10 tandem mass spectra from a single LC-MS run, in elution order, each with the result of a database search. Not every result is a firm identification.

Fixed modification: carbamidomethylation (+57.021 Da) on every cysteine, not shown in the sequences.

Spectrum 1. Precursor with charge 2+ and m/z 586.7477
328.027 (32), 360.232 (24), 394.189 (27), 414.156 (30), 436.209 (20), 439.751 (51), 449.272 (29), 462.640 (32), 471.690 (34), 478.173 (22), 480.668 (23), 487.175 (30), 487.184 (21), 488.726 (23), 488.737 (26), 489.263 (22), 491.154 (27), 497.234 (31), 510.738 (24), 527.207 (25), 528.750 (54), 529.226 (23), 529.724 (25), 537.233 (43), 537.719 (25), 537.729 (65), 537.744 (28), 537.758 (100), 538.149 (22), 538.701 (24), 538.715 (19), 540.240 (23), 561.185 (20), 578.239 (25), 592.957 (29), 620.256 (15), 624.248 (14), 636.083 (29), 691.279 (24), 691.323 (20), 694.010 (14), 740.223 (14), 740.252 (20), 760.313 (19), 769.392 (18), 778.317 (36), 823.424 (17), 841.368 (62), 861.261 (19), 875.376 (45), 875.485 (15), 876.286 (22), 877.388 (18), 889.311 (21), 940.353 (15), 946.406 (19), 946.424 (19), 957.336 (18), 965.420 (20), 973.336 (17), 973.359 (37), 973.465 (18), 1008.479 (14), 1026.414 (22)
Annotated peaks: y(4) at 436.209, y(9)-H2O 2+ at 478.173, y(9) 2+ at 487.175, p-H3PO4 2+ at 537.758, p-NH3 2+ at 578.239, y(6)-H3PO4 at 620.256, y(7)-H3PO4 at 691.279, y(8)-H3PO4 at 778.317, b(9)-H3PO4 at 841.368, y(9)-H3PO4 at 875.376, y(8) at 876.286, y(10)-H3PO4 at 946.406, y(9) at 973.359
Best match: KAPSAS(ph)DSDSK - 0.65 / KAPSASDS(ph)DSK - 0.20 / KAPS(ph)ASDSDSK - 0.10 / KAPSASDSDS(ph)K - 0.05
Measured neutral mass: 1171.481 Da

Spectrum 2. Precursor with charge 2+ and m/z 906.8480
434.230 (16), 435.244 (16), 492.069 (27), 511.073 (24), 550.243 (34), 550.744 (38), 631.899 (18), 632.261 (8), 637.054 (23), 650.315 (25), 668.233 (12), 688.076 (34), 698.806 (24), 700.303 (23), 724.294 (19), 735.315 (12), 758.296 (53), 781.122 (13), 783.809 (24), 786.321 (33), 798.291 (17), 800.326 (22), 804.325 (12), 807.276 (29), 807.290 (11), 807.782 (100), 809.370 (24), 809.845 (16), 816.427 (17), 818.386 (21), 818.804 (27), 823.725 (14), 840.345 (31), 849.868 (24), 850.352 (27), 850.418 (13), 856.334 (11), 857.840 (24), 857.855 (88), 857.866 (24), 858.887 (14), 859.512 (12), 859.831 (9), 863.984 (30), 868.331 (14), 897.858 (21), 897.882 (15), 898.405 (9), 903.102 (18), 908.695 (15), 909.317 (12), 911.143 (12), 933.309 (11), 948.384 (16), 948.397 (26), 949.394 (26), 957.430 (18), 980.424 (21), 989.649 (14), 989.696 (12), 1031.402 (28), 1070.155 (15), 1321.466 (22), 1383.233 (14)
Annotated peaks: y(4) at 434.230, y(6) at 650.315, b(7) at 735.315, y(14)-H3PO4 2+ at 758.296, y(14)-H2O 2+ at 798.291, b(8)-H3PO4 at 804.325, y(14) 2+ at 807.276, p-H3PO4 2+ at 857.855, p-H2O 2+ at 897.858, y(9)-H3PO4 at 980.424, y(12)-H3PO4 at 1321.466
Best match: AKPPSSS(ph)S(ph)TCTDSATR - 0.30 / AKPPS(ph)SSS(ph)TCTDSATR - 0.20 / AKPPSS(ph)SS(ph)TCTDSATR - 0.10 / AKPPSSS(ph)ST(ph)CTDSATR - 0.05
Measured neutral mass: 1811.681 Da

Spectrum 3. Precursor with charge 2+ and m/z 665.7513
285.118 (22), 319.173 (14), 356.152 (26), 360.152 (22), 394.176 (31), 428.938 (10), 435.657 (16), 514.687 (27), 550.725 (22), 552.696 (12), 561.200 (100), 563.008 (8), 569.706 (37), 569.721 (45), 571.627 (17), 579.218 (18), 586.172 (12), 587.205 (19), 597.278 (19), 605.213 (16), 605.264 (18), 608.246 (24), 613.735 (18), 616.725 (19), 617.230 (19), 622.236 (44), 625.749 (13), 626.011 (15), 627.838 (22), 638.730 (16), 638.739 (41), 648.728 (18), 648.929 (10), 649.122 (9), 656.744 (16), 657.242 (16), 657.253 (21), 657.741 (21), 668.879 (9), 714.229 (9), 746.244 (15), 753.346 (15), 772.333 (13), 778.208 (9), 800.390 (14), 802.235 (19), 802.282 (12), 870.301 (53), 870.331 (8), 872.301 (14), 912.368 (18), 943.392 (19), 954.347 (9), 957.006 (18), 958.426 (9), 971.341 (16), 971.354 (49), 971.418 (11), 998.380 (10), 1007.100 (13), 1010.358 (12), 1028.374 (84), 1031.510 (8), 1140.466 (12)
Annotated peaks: b(3)-H2O at 285.118, b(4) at 360.152, y(6) 2+ at 435.657, y(8) 2+ at 514.687, y(10) 2+ at 622.236, p-H2O 2+ at 656.744, p-NH3 2+ at 657.242, p-NH3 2+ isotope at 657.741, y(6) at 870.301, y(7) at 971.354, y(8)-H2O at 1010.358, y(8) at 1028.374
Best match: SSQGTSY(ph)DSYR - 0.65 / SSQGTSYDSY(ph)R - 0.15 / SSQGTSYDS(ph)YR - 0.05
Measured neutral mass: 1329.488 Da

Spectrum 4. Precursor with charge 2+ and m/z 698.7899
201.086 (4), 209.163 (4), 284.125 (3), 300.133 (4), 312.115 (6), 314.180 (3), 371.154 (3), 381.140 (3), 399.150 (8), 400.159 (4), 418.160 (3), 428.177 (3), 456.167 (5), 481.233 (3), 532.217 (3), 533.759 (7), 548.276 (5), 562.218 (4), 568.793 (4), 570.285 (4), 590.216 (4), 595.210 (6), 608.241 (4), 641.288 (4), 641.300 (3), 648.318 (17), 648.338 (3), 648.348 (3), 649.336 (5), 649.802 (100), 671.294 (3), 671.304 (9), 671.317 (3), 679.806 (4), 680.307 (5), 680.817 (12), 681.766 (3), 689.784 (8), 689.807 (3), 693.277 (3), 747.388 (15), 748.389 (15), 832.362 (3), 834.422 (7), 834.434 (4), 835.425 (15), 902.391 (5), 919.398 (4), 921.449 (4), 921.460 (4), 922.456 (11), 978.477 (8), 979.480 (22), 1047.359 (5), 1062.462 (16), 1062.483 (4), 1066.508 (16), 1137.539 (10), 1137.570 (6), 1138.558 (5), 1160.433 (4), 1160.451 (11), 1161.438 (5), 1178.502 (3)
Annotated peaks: b(7)-H3PO4 at 648.348, p-H3PO4 2+ at 649.802, p-H2O 2+ at 689.784, y(9) at 1047.359, y(10)-H3PO4 at 1062.462, y(10) at 1160.433
Best match: HVLTGS(ph)ADNSCR - 0.45 / HVLTGSADNS(ph)CR - 0.25 / HVLT(ph)GSADNSCR - 0.20
Measured neutral mass: 1395.565 Da
Probably co-isolated: EEASGSSVTAEEAK (2+), giving y(6) at 648.318, y(7) at 747.388, y(8) at 834.422, b(10) at 919.398, y(9) at 921.449, y(10) at 978.477

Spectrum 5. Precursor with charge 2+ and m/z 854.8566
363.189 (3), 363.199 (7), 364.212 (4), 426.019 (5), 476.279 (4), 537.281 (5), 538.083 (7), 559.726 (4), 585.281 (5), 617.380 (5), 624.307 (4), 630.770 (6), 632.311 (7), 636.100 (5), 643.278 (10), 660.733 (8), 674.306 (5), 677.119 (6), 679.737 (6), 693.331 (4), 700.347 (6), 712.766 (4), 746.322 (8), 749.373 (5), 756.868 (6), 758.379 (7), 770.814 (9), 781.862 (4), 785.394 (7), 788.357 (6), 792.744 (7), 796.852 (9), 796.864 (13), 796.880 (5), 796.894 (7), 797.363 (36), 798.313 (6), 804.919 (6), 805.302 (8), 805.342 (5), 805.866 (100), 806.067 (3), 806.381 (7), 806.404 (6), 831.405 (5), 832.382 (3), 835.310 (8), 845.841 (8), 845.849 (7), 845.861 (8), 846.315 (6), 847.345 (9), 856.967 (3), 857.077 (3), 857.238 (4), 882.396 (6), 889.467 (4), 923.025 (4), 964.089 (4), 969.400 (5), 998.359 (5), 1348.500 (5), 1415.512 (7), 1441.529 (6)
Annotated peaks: y(3) at 363.199, y(4) at 476.279, b(5) at 537.281, b(6) at 624.307, y(5) at 643.278, b(7)-H2O at 693.331, y(14) 2+ at 798.313, p-H3PO4 2+ at 805.866, p-H2O 2+ at 845.849, b(9)-NH3 at 882.396, y(8) at 998.359, b(13)-H2O at 1415.512, y(13)-NH3 at 1441.529
Best match: LHQSASSSTS(ph)S(ph)LSTR - 0.30 / LHQSASSS(ph)TSS(ph)LSTR - 0.25 / LHQSASSST(ph)SS(ph)LSTR - 0.10 / LHQSASSS(ph)TS(ph)SLSTR - 0.05
Measured neutral mass: 1707.699 Da

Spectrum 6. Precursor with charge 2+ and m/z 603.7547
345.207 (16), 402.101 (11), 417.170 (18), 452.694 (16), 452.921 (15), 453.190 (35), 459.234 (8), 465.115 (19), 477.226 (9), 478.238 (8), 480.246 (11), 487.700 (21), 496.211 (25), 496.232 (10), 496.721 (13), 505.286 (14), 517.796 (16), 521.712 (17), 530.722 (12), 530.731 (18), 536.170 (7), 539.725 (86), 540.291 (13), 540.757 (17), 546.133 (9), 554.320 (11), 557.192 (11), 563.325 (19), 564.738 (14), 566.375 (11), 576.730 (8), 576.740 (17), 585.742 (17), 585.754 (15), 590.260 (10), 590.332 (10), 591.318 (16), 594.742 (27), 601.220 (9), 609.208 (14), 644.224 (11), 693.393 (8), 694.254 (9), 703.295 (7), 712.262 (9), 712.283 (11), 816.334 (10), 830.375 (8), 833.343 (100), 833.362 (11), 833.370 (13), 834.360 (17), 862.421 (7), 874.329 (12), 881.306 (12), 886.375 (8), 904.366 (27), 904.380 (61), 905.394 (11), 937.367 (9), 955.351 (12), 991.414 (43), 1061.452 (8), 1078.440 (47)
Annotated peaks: y(6) 2+ at 417.170, y(7) 2+ at 452.694, y(4) at 477.226, y(8)-NH3 2+ at 487.700, y(8) 2+ at 496.211, y(9)-H2O 2+ at 530.722, y(9) 2+ at 539.725, p-H2O 2+ at 594.742, b(7)-H2O at 712.262, y(6) at 833.343, y(7)-H2O at 886.375, y(7) at 904.380, b(9)-H2O at 955.351, y(8) at 991.414, y(9) at 1078.440
Best match: GASSAY(ph)LENSK - 0.90
Formula: C47H76N13O22P
Explained intensity: 44%
Measured neutral mass: 1205.495 Da

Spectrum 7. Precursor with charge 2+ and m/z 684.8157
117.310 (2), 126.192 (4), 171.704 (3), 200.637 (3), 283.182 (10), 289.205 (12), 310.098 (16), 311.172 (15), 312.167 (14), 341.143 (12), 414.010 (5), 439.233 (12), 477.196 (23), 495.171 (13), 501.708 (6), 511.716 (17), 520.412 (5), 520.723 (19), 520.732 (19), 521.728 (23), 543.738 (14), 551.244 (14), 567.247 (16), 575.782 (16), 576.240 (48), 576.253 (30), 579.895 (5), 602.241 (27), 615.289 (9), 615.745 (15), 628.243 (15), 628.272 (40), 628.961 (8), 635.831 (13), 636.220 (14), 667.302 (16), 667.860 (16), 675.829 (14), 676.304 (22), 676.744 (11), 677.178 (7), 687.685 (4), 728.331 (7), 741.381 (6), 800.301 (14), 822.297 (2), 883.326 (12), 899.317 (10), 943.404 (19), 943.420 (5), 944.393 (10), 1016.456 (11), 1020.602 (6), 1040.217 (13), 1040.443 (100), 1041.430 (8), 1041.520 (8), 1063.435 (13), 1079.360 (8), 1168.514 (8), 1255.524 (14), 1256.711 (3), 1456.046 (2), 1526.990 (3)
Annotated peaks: b(3)-H2O at 311.172, y(8)-H2O 2+ at 511.716, y(8) 2+ at 520.723, y(9)-NH3 2+ at 576.240, y(4) at 628.243, y(10) 2+ at 628.272, p-H3PO4 2+ at 635.831, p-NH3 2+ at 676.304, b(7) at 741.381, y(7) at 943.404, y(8) at 1040.443, y(9) at 1168.514, y(10) at 1255.524
Best match: LSQPSEVTHY(ph)K - 0.98
Formula: C57H90N15O22P
Explained intensity: 38%
Measured neutral mass: 1367.617 Da

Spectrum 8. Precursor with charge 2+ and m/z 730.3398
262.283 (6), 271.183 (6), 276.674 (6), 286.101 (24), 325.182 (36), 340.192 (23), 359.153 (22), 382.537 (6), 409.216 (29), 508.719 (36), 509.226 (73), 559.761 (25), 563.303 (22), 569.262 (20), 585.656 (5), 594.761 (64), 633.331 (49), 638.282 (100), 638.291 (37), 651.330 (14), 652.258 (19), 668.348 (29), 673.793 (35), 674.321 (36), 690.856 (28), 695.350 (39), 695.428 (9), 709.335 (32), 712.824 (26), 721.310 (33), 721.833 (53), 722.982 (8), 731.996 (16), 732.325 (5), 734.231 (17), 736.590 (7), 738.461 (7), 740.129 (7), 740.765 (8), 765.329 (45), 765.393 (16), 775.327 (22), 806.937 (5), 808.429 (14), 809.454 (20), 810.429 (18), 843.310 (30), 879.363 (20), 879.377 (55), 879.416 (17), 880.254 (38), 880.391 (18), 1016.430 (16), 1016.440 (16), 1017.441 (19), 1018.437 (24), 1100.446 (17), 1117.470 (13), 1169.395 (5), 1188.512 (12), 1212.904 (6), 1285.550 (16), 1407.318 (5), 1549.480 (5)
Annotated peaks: b(4)-H2O at 325.182, y(3) at 409.216, y(7) 2+ at 508.719, b(6)-H2O at 563.303, y(9) 2+ at 594.761, y(10) 2+ at 638.282, y(4) at 652.258, y(11) 2+ at 673.793, b(7) at 695.350, p-NH3 2+ at 721.833, y(5) at 765.329, b(8) at 808.429, y(6) at 879.377, y(7) at 1016.430, y(7) isotope at 1017.441, y(8)-NH3 at 1100.446, y(8) at 1117.470, y(9) at 1188.512, b(11) at 1285.550
Best match: IASATHNIY(ph)AYR - 0.90 / IASATHNIYAY(ph)R - 0.05
Formula: C62H95N18O21P
Explained intensity: 43%
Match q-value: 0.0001
Measured neutral mass: 1458.665 Da

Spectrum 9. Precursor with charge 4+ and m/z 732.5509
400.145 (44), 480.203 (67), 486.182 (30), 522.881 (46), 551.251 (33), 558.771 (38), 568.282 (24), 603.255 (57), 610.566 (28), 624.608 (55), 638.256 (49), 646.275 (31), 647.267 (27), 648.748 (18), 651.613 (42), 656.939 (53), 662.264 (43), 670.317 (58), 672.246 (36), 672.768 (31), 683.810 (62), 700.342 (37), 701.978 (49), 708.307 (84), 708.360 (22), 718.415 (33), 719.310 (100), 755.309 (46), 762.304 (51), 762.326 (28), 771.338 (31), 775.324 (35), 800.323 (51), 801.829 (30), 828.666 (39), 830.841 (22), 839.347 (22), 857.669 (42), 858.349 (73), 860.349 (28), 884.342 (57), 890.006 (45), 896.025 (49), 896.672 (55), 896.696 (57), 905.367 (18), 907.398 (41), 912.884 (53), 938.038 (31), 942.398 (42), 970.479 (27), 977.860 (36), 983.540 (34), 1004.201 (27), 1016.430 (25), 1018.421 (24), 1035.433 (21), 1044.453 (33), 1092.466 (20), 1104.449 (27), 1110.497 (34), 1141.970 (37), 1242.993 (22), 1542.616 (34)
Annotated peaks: y(13) 3+ at 522.881, b(6) at 646.275, y(10) 2+ at 647.267, y(17) 3+ at 656.939, y(12)-H3PO4 2+ at 670.317, y(12) 2+ at 719.310, y(13)-NH3 2+ at 775.324, y(22) 3+ at 828.666, y(7)-H3PO4 at 839.347, y(23) 3+ at 857.669, b(8) at 858.349, y(24) 3+ at 896.025, y(16)-H3PO4 2+ at 907.398, y(15) 2+ at 912.884, b(10) at 1016.430, y(18) 2+ at 1035.433, y(20)-H3PO4 2+ at 1092.466
Best match: LQDSSDPDTGSEEEGSSRLS(ph)PPHS(ph)PR - 0.55 / LQDSSDPDTGSEEEGSS(ph)RLSPPHS(ph)PR - 0.10 / LQDSSDPDTGSEEEGS(ph)SRLSPPHS(ph)PR - 0.10 / LQDSSDPDTGSEEEGSS(ph)RLS(ph)PPHSPR - 0.05
Measured neutral mass: 2926.174 Da

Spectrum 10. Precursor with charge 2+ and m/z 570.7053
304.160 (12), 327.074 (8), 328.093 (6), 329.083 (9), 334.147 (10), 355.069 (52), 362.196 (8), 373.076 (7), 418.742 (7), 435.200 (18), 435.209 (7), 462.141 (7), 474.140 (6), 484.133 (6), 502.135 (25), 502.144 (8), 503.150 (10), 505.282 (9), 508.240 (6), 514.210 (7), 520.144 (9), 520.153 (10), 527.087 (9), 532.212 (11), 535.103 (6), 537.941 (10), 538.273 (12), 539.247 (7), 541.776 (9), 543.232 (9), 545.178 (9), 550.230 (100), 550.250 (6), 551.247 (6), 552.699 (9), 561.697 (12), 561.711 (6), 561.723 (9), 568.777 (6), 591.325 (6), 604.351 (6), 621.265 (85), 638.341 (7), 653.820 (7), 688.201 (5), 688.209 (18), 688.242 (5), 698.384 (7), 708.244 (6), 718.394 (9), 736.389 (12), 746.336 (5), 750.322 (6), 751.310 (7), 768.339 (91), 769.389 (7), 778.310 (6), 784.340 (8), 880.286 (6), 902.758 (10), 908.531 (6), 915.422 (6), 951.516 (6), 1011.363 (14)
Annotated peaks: y(2) at 304.160, b(2)-H2O at 355.069, b(2) at 373.076, y(3) at 435.200, internal-Y(ph)FA at 462.141, b(3)-H2O at 502.135, b(3) at 520.144, y(4)-H2O at 532.212, y(4) at 550.230, p-H2O 2+ at 561.697, y(5) at 621.265, b(5)-H2O at 688.201, y(6)-H2O at 750.322, y(6)-NH3 at 751.310, y(6) at 768.339, y(7) at 1011.363
Best match: EY(ph)FADMER - 0.99
Formula: C46H66N11O19PS
Explained intensity: 55%
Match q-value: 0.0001
Measured neutral mass: 1139.396 Da

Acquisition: This one is from Homo sapiens. Sample details: strain: HEK293T; material: cell lysate; extract: TiO2 phosphopeptide enrichment. Digested with trypsin.